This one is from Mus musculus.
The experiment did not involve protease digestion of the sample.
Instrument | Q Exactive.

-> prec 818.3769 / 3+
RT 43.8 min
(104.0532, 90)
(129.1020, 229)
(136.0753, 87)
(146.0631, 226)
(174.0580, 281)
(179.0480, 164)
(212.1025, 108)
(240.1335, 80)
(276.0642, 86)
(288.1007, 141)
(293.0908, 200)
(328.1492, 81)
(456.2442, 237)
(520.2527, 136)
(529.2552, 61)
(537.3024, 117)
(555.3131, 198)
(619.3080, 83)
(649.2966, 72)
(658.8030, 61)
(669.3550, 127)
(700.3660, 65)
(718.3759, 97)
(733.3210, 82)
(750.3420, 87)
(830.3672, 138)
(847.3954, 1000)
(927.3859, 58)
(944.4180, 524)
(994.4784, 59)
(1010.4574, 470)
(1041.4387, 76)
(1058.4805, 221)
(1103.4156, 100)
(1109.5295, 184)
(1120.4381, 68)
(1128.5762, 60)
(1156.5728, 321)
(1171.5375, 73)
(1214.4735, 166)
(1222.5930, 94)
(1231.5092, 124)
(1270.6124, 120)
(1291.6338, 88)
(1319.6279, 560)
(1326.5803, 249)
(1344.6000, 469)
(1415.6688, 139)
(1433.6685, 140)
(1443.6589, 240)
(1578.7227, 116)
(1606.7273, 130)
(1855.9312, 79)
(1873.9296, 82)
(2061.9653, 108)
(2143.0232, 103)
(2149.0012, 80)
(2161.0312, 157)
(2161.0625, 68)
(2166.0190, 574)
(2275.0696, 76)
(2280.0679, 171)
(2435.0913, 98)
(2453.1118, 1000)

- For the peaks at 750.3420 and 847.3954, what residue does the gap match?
  The difference is 97.0534, which corresponds to proline (P), residue mass 97.0528.

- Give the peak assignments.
  y1 179.0480, y2 293.0908, y4 520.2527, y5 649.2966, y6 750.3420, y7 847.3954, y8 1010.4574, y9 1109.5295, y18 2166.0190, y19 2280.0679, b1 174.0580, b2 288.1007, b9 1103.4156, b10 1231.5092, b11 1344.6000, b12 1443.6589, b13 1606.7273, b17 2061.9653, b18 2161.0312, b19 2275.0696, y2-NH3 276.0642, y6-NH3 733.3210, y7-NH3 830.3672, y18-NH3 2149.0012, b10-NH3 1214.4735, b11-H2O 1326.5803, b18-H2O 2143.0232, a1 146.0631, a12 1415.6688, a13 1578.7227, precursor 2453.1118, int NP 212.1025, int PTE 328.1492, int PTEK 456.2442, int PTEKV 555.3131, int PTEKVN 669.3550, M immonium 104.0532, Y immonium 136.0753

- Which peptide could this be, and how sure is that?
  [Acetyl]-MNPNC[Carbamidomethyl]ARC[Carbamidomethyl]GKIVYPTEKVNC[Carbamidomethyl]
Certainty: 99%

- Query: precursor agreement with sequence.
  m/z calculated: 818.3779. Resulting error: -1.3 ppm.

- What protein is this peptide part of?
  LIM and SH3 domain protein 1 (Lasp1, Q61792), residues 1 to 20.

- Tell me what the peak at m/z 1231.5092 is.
  The ion b10 gives the peak at m/z 1231.5092; it corresponds to the first 10 residues (MNPNCARCGK), charge 1+.